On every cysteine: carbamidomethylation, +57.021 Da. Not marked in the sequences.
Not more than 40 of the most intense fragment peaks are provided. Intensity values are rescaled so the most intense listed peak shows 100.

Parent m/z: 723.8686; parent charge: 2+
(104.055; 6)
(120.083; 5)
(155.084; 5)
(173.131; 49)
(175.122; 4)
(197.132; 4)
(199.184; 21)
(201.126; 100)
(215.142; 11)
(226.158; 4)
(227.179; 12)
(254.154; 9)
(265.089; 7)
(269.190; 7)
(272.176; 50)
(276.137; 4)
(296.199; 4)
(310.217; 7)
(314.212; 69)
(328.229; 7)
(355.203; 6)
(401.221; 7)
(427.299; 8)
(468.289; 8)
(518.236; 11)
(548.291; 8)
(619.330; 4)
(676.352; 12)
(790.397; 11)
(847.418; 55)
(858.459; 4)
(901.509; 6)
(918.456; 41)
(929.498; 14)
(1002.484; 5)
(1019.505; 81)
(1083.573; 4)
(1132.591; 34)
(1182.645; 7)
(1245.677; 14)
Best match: TRPVEFQAPGVMD (prob. 75%)
Neutral mass: 1445.723 Da
Peak identities: Imm-M (104.055); Imm-F (120.083); y2 (265.089); y5 (518.236); b7 (858.459); b8 (929.498); b10 (1083.573); b11 (1182.645)

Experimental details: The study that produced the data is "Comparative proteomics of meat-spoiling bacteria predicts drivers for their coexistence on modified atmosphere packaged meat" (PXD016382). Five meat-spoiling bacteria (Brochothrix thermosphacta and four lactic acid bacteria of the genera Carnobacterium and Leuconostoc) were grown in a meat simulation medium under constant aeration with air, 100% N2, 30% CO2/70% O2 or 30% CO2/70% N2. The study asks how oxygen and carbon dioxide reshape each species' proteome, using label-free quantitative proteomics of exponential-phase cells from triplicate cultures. Recorded for this sample: material: bacterial cells; medium: meat simulation medium; time: exponential growth phase. Cleaved with trypsin. Acquisition details: instrument Q Exactive HF-X, fragmentation HCD.